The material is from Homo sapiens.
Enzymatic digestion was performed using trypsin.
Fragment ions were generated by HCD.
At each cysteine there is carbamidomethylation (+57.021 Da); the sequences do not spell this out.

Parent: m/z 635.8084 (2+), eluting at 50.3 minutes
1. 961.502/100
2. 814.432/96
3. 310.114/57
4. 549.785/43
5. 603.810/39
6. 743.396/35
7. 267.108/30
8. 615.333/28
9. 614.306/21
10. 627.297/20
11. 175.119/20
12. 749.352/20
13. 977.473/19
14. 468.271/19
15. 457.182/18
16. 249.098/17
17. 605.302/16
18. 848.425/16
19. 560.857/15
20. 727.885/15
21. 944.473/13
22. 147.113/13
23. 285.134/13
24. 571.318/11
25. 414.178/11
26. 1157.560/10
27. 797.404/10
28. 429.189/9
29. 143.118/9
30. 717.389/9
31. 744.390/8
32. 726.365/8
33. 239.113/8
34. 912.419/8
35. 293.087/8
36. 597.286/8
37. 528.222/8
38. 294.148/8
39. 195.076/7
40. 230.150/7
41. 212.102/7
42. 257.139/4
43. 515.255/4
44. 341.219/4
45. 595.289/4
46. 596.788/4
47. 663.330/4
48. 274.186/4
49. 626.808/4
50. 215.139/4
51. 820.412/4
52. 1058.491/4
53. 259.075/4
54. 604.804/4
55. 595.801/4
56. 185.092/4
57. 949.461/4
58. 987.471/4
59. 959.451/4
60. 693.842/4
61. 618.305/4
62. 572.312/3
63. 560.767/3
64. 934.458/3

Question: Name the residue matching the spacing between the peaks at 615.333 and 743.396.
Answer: The gap equals 128.063 and corresponds to glutamine (Q), which has a residue mass of 128.059.

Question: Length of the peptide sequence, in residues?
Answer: Peptide length = 10 residues.

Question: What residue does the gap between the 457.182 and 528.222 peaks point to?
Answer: Observed difference: 71.040. Matching residue: alanine (A). Residue mass: 71.037.

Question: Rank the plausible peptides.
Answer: (carb)-EHFAQFGHVR
Chance of being right: 99%

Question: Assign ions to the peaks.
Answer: y1+ = 175.119; internal-HF-CO = 257.139; y2+ = 274.186; internal-HF = 285.134; b2+ = 310.114; a3+ = 429.189; b3+ = 457.182; y4+ = 468.271; b4+ = 528.222; y9++ = 549.785; y5+ = 615.333; precursor-H2O++ = 626.808; precursor-NH3++ = 627.297; y6-NH3+ = 726.365; y6+ = 743.396; y7-NH3+ = 797.404; y7+ = 814.432; y8-NH3+ = 944.473; y8+ = 961.502

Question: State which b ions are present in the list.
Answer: b2, b3 and b4.